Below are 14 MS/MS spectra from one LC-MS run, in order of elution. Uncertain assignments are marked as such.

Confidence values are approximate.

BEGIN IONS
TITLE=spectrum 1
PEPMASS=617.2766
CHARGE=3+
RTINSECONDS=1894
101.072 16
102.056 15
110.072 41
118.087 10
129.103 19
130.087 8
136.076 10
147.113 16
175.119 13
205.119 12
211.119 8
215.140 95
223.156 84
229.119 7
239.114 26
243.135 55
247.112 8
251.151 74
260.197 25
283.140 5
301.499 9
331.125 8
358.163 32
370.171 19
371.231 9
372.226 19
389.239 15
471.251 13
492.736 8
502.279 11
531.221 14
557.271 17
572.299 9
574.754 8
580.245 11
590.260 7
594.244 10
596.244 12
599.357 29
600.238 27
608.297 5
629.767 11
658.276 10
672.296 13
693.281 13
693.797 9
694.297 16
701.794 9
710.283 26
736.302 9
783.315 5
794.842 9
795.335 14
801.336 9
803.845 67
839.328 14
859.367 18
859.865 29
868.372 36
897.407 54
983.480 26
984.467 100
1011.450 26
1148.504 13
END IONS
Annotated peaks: 118.087 y1, 205.119 y2, 557.271 y6, 672.296 y7, 897.407 y9, 1011.450 y10, 1148.504 y11, 574.754 y11++, 803.845 y15++, 868.372 y16++, 243.135 b2, 694.297 y13-NH3++, 794.842 y15-H2O++, 795.335 y15-NH3++, 859.367 y16-H2O++, 859.865 y16-NH3++, 215.140 a2, 331.125 int(SDQ), 101.072 immonium Q, 102.056 immonium E, 110.072 immonium H
Top hit: IESDQQHNPQDHAGSSV as its M+1 isotope
Confidence in the match: 99%
Modifications: none; Cleavages seen: 9 of 16

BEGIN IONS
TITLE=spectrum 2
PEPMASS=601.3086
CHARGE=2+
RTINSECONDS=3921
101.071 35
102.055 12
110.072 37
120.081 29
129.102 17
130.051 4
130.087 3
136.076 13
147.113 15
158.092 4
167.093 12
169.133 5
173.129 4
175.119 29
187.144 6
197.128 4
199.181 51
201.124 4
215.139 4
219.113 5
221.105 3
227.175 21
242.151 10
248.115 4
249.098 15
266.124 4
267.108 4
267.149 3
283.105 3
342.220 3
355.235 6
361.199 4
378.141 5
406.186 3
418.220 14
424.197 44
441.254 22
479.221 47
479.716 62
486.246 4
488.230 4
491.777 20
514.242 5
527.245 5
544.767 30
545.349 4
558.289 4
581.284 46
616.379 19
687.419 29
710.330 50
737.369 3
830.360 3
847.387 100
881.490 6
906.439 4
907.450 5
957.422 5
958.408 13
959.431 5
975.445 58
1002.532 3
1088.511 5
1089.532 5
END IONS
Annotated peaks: 175.119 y1, 361.199 y2, 418.220 y3, 581.284 y4, 710.330 y5, 847.387 y6, 424.197 y6++, 975.445 y7, 488.230 y7++, 544.767 y8++, 227.175 b2, 355.235 b3, 158.092 y1-NH3, 830.360 y6-NH3, 479.221 y7-H2O++, 479.716 y7-NH3++, 199.181 a2, 242.151 int(LQ), 249.098 int(HE-H2O), 266.124 int(QH), 267.108 int(HE), 101.071 immonium Q, 102.055 immonium E, 110.072 immonium H, 136.076 immonium Y
Top hit: ILQHEYGWR
Confidence in the match: 99%
Modifications: none; Cleavages seen: 8 of 8

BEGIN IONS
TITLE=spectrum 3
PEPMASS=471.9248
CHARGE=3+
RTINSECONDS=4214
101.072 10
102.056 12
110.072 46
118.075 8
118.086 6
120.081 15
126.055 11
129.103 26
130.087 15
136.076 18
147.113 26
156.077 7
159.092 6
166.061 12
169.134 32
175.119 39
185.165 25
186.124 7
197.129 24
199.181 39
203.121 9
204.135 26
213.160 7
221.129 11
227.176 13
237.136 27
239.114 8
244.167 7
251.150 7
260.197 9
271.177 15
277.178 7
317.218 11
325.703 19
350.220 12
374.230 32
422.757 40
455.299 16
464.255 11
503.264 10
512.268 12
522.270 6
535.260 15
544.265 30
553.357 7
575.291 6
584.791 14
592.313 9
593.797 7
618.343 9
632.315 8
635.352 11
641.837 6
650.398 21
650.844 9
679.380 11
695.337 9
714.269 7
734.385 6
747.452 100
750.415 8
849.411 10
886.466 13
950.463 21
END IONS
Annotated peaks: 147.113 y1, 204.135 y2, 317.218 y3, 464.255 y4, 592.313 y5, 734.385 y7, 849.411 y8, 950.463 y9, 544.265 y10++, 593.797 y11++, 227.176 b2, 679.380 b6, 750.415 b7, 129.103 y1-H2O, 130.087 y1-NH3, 186.124 y2-H2O, 575.291 y5-NH3, 886.466 y9-CH4SO, 512.268 y10-CH4SO++, 535.260 y10-H2O++, 584.791 y11-H2O++, 199.181 a2, 350.220 int(LVH), 101.072 immonium Q, 110.072 immonium H
Top hit: ILVHTDAAQM[Oxidation]IGK as its M+1 isotope
Confidence in the match: 99%
Modifications: oxidation on M10; Cleavages seen: 11 of 12

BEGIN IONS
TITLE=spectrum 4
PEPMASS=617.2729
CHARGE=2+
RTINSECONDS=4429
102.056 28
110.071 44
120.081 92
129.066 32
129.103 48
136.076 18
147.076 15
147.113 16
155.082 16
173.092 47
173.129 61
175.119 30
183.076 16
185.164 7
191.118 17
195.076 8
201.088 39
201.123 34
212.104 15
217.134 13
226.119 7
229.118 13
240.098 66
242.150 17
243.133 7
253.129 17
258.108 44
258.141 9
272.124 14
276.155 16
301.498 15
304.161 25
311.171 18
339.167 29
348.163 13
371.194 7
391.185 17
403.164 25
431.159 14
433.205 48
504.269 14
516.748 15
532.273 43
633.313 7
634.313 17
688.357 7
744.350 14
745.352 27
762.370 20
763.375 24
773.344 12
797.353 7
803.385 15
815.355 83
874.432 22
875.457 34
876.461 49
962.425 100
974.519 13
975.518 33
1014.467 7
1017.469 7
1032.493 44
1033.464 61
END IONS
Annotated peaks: 175.119 y1, 304.161 y2, 433.205 y3, 532.273 y4, 815.355 y7, 962.425 y8, 1033.464 y9, 201.088 b2, 272.124 b3, 797.353 y7-H2O, 183.076 b2-H2O, 102.056 a1, 173.092 a2, 431.159 int(AFD[Dehydrated]D), 120.081 immonium F
Top hit: EAAFD[Dehydrated]DAVEER
Confidence in the match: 45%
Other possibilities: EAAFDD[Dehydrated]AVEER (prob. 45%)
The peaks do not settle the modification site.

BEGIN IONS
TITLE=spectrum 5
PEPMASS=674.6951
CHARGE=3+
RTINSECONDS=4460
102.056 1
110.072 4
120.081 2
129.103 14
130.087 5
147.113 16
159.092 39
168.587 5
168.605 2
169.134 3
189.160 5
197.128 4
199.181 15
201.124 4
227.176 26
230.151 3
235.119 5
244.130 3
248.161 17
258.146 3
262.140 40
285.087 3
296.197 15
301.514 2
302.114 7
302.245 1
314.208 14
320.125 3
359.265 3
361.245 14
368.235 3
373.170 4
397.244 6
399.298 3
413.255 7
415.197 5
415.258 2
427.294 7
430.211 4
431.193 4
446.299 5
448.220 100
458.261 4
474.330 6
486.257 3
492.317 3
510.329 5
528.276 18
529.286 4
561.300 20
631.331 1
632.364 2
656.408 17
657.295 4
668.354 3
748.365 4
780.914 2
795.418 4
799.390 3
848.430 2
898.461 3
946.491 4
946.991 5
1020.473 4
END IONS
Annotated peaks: no ion series assigned
Top hit: no peptide assigned

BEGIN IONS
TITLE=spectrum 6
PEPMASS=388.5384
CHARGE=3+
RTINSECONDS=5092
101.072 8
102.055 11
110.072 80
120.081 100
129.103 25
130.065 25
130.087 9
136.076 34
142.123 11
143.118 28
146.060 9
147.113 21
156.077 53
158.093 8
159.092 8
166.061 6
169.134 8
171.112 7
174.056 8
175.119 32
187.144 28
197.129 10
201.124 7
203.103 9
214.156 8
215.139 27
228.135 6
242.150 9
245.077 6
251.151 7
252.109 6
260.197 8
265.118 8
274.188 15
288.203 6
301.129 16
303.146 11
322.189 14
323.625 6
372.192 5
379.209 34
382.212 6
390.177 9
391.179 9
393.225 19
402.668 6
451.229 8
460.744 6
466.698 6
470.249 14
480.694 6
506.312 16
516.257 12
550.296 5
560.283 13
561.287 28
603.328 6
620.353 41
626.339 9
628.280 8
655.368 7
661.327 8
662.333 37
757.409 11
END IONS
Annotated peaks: 175.119 y1, 322.189 y2, 393.225 y3, 506.312 y4, 620.353 y5, 757.409 y6, 379.209 y6++, 460.744 y7++, 158.093 y1-NH3, 603.328 y5-NH3, 516.257 y8-H2O++, 215.139 a2, 228.135 int(NL), 252.109 int(HN), 301.129 int(YH), 102.055 immonium E, 110.072 immonium H, 120.081 immonium F, 136.076 immonium Y
Top hit: LEYHNLAFR as its M+1 isotope
Confidence in the match: 99%
Modifications: none; Cleavages seen: 7 of 8

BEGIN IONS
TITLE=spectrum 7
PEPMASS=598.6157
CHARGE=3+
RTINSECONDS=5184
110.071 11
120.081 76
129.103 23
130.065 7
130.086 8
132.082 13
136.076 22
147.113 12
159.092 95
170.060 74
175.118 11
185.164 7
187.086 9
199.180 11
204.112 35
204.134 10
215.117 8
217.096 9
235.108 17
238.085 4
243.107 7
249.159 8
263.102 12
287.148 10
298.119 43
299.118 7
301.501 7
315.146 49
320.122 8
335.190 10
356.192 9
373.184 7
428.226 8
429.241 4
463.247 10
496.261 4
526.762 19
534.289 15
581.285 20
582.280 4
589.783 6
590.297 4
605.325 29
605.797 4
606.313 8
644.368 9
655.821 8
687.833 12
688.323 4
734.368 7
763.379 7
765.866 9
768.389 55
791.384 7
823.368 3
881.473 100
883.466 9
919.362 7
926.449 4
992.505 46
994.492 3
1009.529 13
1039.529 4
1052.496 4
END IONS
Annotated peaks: 147.113 y1, 204.134 y2, 763.379 y7, 926.449 y8, 1039.529 y9, 687.833 y12++, 765.866 y14++, 263.102 b2, 320.122 b3, 129.103 y1-H2O, 130.086 y1-NH3, 373.184 y7-H2O++, 235.108 a2, 110.071 immonium H, 120.081 immonium F, 136.076 immonium Y
Top hit: FDGVTSM[Oxidation]LYHDHGIGK as its M+1 isotope
Confidence in the match: 85%
Modifications: oxidation on M7; Cleavages seen: 8 of 15

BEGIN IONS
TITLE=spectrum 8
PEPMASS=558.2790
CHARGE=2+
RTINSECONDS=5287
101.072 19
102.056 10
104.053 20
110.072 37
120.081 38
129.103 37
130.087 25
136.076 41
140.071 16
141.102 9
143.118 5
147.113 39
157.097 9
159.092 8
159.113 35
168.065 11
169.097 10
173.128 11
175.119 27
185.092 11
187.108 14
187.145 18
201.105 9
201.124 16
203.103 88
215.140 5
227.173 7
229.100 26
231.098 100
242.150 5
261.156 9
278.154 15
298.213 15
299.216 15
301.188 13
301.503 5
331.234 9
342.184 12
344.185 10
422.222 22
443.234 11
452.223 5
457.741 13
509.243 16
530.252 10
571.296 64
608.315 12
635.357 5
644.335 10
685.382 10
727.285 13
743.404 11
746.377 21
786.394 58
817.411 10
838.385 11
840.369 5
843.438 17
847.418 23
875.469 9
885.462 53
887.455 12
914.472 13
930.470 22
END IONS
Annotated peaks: 147.113 y1, 278.154 y2, 786.394 y7, 885.462 y8, 443.234 y8++, 231.098 b2, 129.103 y1-H2O, 130.087 y1-NH3, 203.103 a2, 452.223 int(NSHI), 102.056 immonium E, 104.053 immonium M, 110.072 immonium H
Top hit: TEVGNSHIMK
Confidence in the match: 65%

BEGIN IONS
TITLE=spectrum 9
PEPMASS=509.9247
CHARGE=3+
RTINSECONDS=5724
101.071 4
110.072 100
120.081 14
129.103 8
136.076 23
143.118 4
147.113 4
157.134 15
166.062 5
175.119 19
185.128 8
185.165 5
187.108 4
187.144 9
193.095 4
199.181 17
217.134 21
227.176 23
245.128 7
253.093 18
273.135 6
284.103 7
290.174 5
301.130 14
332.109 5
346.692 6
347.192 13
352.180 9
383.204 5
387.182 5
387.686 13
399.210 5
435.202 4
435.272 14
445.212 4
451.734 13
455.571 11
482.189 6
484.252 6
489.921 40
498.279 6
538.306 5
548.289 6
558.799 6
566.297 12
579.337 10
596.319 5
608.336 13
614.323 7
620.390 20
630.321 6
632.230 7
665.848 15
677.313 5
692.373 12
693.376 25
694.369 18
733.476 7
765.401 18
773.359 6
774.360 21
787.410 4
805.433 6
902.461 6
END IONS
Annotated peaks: 175.119 y1, 435.272 y3, 620.390 y4, 733.476 y5, 614.323 y9++, 455.571 y10+++, 301.130 b2, 632.230 b5, 273.135 a2, 332.109 int(SDE), 110.072 immonium H, 120.081 immonium F, 136.076 immonium Y
Top hit: YHSDEYIK[Carbamidomethyl]FLR
Confidence in the match: 75%

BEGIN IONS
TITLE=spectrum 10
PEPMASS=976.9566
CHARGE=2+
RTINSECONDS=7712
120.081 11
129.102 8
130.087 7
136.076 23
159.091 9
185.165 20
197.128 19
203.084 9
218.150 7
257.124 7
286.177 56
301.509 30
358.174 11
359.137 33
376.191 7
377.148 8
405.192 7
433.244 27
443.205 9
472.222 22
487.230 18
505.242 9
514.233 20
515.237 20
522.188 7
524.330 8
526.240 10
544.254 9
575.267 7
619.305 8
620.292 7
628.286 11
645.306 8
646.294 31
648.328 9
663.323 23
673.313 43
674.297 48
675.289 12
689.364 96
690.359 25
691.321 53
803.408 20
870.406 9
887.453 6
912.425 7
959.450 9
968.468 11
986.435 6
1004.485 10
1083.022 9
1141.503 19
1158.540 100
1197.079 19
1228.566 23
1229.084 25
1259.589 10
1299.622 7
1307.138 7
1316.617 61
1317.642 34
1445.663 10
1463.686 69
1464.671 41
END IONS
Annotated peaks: 218.150 y2, 689.364 y6, 803.408 y7, 1158.540 y10, 1259.589 y11, 1316.617 y12, 1463.686 y13, 203.084 b2, 377.148 b4, 129.102 y1-H2O, 130.087 y1-NH3, 1141.503 y10-NH3, 1445.663 y13-H2O, 359.137 b4-H2O, 472.222 b5-H2O, 120.081 immonium F, 159.091 immonium W
Top hit: MASSIFGTPEENPPSW[Trp->Kynurenin]AK
Confidence in the match: 85%
Modifications: oxidation to kynurenine on W16; Cleavages seen: 9 of 17

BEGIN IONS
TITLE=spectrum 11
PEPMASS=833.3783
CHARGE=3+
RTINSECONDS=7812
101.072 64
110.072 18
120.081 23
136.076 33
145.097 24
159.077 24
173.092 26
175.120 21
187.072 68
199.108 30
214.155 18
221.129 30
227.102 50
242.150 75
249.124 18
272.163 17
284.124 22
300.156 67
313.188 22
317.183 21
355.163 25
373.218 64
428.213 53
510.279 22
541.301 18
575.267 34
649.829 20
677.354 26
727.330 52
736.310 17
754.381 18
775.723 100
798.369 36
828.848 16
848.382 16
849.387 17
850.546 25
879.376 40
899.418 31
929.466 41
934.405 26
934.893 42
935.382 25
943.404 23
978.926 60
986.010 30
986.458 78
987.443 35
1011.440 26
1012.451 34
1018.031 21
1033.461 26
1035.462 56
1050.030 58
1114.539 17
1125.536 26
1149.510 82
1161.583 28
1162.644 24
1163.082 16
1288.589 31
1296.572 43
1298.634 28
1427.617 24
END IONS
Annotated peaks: 175.120 y1, 373.218 y3, 510.279 y4, 727.330 y6, 798.369 y7, 899.418 y8, 986.458 y9, 1149.510 y10, 575.267 y10++, 1296.572 y11, 1427.617 y12, 828.848 y14++, 879.376 y15++, 943.404 y16++, 978.926 y17++, 1035.462 y18++, 187.072 b2, 300.156 b3, 428.213 b4, 541.301 b5, 355.163 y6-H2O++, 934.405 y16-H2O++, 934.893 y16-NH3++, 159.077 a2, 272.163 a3, 145.097 int(TA-CO), 173.092 int(TA), 199.108 int(PT), 214.155 int(LQ-CO), 242.150 int(LQ), 313.188 int(ALQ), 101.072 immonium Q, 110.072 immonium H, 120.081 immonium F, 136.076 immonium Y
Top hit: DALQLAQTNDMFYSTAGC[Carbamidomethyl]HPTR as its M+1 isotope
Confidence in the match: 99%
Modifications: carbamidomethylation on C18; Cleavages seen: 17 of 21

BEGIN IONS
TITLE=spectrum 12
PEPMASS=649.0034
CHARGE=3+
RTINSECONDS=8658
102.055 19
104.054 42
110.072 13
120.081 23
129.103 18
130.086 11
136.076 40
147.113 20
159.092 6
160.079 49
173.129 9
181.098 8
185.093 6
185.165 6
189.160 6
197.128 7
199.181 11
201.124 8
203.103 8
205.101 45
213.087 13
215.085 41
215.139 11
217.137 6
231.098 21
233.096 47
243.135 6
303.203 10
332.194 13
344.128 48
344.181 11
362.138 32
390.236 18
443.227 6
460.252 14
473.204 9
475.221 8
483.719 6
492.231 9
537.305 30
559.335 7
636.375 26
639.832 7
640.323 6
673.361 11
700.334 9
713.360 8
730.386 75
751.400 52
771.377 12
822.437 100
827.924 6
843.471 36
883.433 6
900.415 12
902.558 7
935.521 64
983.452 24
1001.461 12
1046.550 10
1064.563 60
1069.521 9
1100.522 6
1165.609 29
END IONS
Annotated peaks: 147.113 y1, 332.194 y3, 460.252 y4, 673.361 y6, 730.386 y7, 843.471 y8, 473.204 b4, 700.334 b6, 771.377 b7, 900.415 b8, 1001.461 b9, 1100.522 b10, 129.103 y1-H2O, 130.086 y1-NH3, 201.124 y2-NH3, 443.227 y4-NH3, 713.360 y7-NH3, 983.452 b9-H2O, 102.055 immonium E, 104.054 immonium M
Top hit: LPDM[Oxidation]LNAETVLGNVQNAK as its M+2 isotope
Confidence in the match: 99%
Modifications: oxidation on M4; Cleavages seen: 11 of 17

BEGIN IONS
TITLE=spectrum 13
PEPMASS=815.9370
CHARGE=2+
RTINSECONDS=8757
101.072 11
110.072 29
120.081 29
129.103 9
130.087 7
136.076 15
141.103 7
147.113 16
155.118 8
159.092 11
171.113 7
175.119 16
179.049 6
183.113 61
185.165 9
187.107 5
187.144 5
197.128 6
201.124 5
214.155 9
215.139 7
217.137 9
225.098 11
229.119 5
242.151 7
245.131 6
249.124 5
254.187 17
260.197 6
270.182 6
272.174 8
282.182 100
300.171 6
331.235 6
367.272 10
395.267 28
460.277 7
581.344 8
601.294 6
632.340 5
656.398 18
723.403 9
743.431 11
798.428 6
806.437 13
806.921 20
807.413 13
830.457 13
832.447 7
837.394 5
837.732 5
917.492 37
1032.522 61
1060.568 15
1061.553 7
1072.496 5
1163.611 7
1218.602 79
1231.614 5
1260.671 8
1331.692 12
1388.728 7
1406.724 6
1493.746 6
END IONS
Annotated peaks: 175.119 y1, 632.340 y6, 832.447 y8, 1060.568 y10, 1260.671 y12, 242.151 b2, 101.072 a1, 214.155 a2, 806.921 parent-H2O++, 807.413 parent-NH3++
Top hit: QLQ[Deamidated]SIDISIAVATDR
Confidence in the match: 10%
Other possibilities: Q[Deamidated]LQSIDISIAVATDR (prob. 10%); QLQSIDISIAVATDR as its M+1 isotope (prob. 5%)
A deamidated peptide is hard to tell from a heavier isotope of the unmodified one.

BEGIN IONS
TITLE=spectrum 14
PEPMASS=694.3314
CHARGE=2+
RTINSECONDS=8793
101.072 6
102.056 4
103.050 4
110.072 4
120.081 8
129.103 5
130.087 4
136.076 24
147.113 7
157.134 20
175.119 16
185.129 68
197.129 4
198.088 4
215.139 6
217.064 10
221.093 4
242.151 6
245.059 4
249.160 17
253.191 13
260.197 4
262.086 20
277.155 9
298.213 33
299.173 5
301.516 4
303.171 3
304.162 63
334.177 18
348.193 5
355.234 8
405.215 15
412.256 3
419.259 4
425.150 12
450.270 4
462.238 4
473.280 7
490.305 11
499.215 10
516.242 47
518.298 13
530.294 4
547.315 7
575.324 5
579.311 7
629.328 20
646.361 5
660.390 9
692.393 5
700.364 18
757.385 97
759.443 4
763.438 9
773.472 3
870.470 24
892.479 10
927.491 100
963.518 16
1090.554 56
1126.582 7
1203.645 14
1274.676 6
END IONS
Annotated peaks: 147.113 y1, 260.197 y2, 450.270 y3, 579.311 y4, 692.393 y5, 763.438 y6, 892.479 y7, 963.518 y8, 1126.582 y9, 262.086 b2, 425.150 b3, 129.103 y1-H2O, 130.087 y1-NH3, 198.088 b2-CH4SO, 245.059 b2-NH3, 102.056 immonium E, 136.076 immonium Y
Top hit: M[Oxidation]NYAEAIEW[Trp->Kynurenin]LK
Confidence in the match: 40%

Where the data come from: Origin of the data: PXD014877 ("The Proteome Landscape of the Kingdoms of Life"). Automated in-StageTip (PreOmics iST) lysis, reduction and alkylation at 95 °C, trypsin/LysC digestion; eukaryotic peptides fractionated into 8 high-pH reversed-phase fractions; nanoLC on uPAC micropillar columns, label-free DDA on Q Exactive HF-X. Sample details: organism: Gallus gallus; fraction: high-pH fraction 7. Proteins were proteolysed with trypsin. MS2 fragmentation method: HCD.